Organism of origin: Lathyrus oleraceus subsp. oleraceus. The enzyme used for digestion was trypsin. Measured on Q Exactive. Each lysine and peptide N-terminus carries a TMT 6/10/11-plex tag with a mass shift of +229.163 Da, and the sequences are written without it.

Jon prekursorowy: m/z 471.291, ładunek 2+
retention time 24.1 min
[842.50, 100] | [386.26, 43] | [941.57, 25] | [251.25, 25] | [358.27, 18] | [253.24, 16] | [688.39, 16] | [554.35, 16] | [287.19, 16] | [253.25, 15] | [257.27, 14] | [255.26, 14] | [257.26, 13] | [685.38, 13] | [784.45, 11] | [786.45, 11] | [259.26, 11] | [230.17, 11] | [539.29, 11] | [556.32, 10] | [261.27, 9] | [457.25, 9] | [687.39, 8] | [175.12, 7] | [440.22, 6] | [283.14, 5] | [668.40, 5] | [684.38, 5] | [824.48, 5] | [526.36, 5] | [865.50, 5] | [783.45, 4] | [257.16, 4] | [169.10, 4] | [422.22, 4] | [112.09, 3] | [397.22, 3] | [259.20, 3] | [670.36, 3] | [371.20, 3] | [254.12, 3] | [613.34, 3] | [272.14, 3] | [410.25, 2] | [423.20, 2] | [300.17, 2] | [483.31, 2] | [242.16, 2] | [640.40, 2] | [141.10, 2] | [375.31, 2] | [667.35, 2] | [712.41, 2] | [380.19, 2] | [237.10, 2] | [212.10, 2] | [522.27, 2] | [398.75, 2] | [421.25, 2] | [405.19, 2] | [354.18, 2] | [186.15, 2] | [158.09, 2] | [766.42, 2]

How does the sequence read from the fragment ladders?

A precursor at m/z 471.291 with charge 2+ means a neutral mass of 940.567 Da.

For the b series, read from the N-terminus and start from a proton (1.007):
b1 287.19: +286.18 = G with the terminal +229.16
b2 386.26: +99.07 = V
b3 483.31: +97.05 = P
b4 554.35: +71.04 = A
b5 668.40: +114.05 = N
From the last b ion up to MH+ less water: 255.16 = possibly R + V

Result: GVPAN<gap 255.16>, incomplete where a mass is shown.

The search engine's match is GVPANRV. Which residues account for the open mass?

RV accounts for the 255.16 gap (calc. 255.170).
Whole peptide: calculated 940.566 Da, measured 940.567.

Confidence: almost certain, 99%
Assigned peaks: 112.09 [R-NH3 immonium] | 230.17 [whole tag] | 257.16 [y2-NH3] | 259.20 [a1] | 283.14 [int. PAN] | 287.19 [b1] | 358.27 [a2] | 371.20 [y3-NH3] | 386.26 [b2] | 483.31 [b3] | 526.36 [a4] | 539.29 [y5-NH3] | 554.35 [b4] | 556.32 [y5] | 640.40 [a5] | 668.40 [b5] | 941.57 [precursor]